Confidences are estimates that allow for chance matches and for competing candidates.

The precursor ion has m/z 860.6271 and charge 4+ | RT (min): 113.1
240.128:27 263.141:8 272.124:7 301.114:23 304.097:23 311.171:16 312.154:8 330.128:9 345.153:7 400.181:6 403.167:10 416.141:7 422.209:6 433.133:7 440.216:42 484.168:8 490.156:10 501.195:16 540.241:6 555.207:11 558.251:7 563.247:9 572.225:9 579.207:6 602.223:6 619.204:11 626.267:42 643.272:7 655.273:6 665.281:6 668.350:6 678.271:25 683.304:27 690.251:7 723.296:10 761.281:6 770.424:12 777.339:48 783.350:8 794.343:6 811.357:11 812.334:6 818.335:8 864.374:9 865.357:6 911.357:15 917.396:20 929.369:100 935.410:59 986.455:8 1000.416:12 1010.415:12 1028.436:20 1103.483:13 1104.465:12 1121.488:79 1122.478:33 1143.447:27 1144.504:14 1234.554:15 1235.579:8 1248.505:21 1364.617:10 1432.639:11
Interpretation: VYDGQDVSAWIESVADNAEAAPAAAEGEGMDVDS
Probability: 90%
Modified residues: none
Theoretical neutral mass: 3438.4682 Da
Matched intensity: 44%
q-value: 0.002
Source protein: Proteasome subunit alpha type (SMACR_06621, A0A8S8ZIE7)
Protein's organism: Sordaria macrospora
Ions assigned: y(13) at 1248.505 | b(2) at 263.141 | b(5) at 563.247 | b(6) at 678.271 | b(7) at 777.339 | b(8) at 864.374 | b(9) at 935.410 | b(10) at 1121.488 | b(9)-H2O at 917.396 | b(10)-H2O at 1103.483 | b(10)-NH3 at 1104.465 | b(13)-H2O at 1432.639 | AEA internal at 272.124 | DGQ internal at 301.114 | GMD internal at 304.097 | AAPA internal at 311.171 | DVD internal at 330.128 | SAW internal at 345.153 | GQDV internal at 400.181 | GMDV internal at 403.167 | DGQD internal at 416.141 | PAAAE internal at 440.216

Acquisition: The specimen is from Sordaria macrospora. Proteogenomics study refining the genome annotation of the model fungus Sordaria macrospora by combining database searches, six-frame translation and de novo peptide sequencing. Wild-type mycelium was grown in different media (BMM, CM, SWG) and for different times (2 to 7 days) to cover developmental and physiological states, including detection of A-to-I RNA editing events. The sample: strain: R19027 (wild type); genotype: wild type; genome: PRJNA391581; material: mycelium; time: 7 days; medium: BMM liquid medium; method: trypsin digestion, pH 8. The protease here was trypsin.